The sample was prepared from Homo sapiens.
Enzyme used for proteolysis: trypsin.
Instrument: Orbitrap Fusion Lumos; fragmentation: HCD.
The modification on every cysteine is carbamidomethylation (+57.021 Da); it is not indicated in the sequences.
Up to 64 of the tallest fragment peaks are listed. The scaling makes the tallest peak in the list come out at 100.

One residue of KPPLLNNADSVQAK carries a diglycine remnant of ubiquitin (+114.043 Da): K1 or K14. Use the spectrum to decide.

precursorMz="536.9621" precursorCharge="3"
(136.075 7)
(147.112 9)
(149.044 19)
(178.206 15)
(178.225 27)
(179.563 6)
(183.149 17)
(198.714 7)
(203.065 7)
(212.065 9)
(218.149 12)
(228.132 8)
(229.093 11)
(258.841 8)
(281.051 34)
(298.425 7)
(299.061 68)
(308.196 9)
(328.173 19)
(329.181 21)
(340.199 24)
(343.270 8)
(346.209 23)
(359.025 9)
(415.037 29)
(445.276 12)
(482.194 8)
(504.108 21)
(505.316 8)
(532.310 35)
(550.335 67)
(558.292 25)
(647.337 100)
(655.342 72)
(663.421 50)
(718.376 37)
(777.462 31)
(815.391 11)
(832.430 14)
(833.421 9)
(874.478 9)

K1 is the modified position, so the peptide reads K[GG]PPLLNNADSVQAK. Localization to K1 is in line with b4 at 550.335, y6 at 647.337 and y7 at 718.376; localization to K14 is not.

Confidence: 99%
Interpreted peaks:
* 147.112 = y1
* 203.065 = internal DS
* 218.149 = y2
* 228.132 = internal LN
* 229.093 = internal NN
* 308.196 = internal PPL
* 329.181 = y3-NH3
* 340.199 = b2
* 346.209 = y3
* 445.276 = y4
* 532.310 = y5
* 550.335 = b4
* 647.337 = y6
* 663.421 = b5
* 718.376 = y7
* 777.462 = b6
* 815.391 = y8-NH3
* 874.478 = b7-NH3